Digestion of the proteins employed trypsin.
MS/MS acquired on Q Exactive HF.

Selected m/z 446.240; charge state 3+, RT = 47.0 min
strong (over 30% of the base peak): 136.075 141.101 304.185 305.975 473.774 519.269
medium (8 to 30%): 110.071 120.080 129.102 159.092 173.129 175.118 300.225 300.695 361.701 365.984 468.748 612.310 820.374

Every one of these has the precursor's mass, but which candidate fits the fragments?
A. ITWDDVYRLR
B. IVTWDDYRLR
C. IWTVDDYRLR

IWTVDDYRLR (C). Counting the matched b and y ions gives 4 for A, 4 for B and 6 for C.

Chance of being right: 0.99
Ion assignments: Imm-Y 136.08; Imm-W 159.09; y1 175.12; y4^2+ 304.19; y5^2+ 361.70; y7^2+ 468.75; y8^2+ 519.27; y9^2+ 612.31